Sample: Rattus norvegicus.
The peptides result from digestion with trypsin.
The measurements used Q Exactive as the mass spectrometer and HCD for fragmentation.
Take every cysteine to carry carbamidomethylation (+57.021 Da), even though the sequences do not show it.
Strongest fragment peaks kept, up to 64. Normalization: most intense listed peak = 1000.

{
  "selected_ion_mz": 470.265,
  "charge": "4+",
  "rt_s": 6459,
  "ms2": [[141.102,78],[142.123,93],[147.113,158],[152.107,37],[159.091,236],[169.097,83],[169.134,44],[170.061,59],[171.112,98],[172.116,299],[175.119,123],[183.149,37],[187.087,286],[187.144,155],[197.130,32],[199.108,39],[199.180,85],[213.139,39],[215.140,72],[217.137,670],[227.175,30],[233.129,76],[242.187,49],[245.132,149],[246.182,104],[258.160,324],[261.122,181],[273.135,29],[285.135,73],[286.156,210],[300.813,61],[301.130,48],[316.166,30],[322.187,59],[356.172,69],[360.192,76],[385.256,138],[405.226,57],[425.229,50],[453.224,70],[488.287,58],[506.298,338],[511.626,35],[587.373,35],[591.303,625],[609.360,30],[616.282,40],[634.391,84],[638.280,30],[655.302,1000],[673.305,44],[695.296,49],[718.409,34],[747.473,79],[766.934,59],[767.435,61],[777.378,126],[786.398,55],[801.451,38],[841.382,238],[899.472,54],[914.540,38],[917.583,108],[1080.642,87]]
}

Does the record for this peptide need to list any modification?
Nope.

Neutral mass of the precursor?
The m/z less the proton mass (1.00728), all multiplied by 4, is 1877.031 Da.

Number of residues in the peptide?
16 amino acid residues.

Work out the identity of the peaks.
147.113 (y(1) +K), 246.182 (y(2) +V), 506.298 (y(4) +PY), 634.391 (y(5) +K), 747.473 (y(6) +L), 917.583 (y(8) +GI), 1080.642 (y(9) +Y), 609.360 (y(10)^2 +H), 718.409 (y(12)^2 +AF), 766.934 (y(13)^2 +P), 511.626 (y(13)^3), 245.132 (b(2) +ML), 488.287 (y(4)-18), 217.137 (a(2)), 316.166 (internal PAF), 356.172 (internal AFH), 360.192 (internal PYV), 453.224 (internal PAFH), 673.305 (internal PAFHYG), 767.435 (y(13)^2 isotope)

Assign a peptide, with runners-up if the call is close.
MLTPAFHYGILKPYVK
Reliability: 0.99

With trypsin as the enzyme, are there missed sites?
No site was missed.